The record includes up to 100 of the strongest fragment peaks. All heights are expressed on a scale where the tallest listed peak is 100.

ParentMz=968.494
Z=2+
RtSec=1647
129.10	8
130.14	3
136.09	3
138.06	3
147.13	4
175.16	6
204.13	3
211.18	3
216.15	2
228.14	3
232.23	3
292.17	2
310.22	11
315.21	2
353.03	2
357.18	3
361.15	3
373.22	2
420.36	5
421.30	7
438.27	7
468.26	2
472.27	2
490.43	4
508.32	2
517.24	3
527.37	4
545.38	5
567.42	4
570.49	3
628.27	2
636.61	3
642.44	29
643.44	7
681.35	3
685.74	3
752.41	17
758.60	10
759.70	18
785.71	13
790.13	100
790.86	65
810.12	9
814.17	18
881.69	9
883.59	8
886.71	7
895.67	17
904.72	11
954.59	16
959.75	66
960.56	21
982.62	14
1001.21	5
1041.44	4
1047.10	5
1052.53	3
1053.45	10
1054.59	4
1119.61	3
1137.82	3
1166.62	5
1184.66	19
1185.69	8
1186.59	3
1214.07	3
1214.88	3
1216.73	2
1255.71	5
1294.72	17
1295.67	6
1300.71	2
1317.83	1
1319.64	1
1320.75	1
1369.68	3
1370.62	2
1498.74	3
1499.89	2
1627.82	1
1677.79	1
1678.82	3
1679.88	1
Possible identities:
1) AREGLDKLVSDANEQYK (0.99)
Modifications: none
Chemical formula: C82H134N24O30
Share of listed intensity explained: 62%
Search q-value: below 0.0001
Source protein: Microtubule-actin cross-linking factor 1, isoforms 6/7 (Macf1, Q69ZZ9)
Species: Mus musculus
Neutral mass: 1934.973 Da
Order not shown by the fragments: A1-R2, G4-L5, K7-L8, S10-D11
Annotation:
129.10  y1-H2O
136.09  Imm-Y
147.13  y1
211.18  b2-NH3
228.14  b2
292.17  y2-H2O
310.22  y2
357.18  b3
420.36  y3-H2O
421.30  y3-NH3
438.27  y3
527.37  b5
567.42  y4
642.44  b6
643.44  b6 isotope
681.35  y5
752.41  y6 or b7-H2O
790.13  y14++
814.17  b15++
883.59  b8
895.67  b16++
954.59  y8 or a9
959.75  precursor-H2O++
982.62  b9
1052.53  b10-NH3
1053.45  y9
1054.59  y9 isotope
1184.66  b11
1185.69  b11 isotope
1255.71  b12
1294.72  y11
1295.67  y11 isotope
1369.68  b13
1370.62  b13 isotope
1498.74  b14
1499.89  b14 isotope

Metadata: The material is from Mus musculus. The enzyme used for digestion was trypsin. Acquired on Orbitrap Fusion with HCD. Fragment tolerance: 0.5 m/z.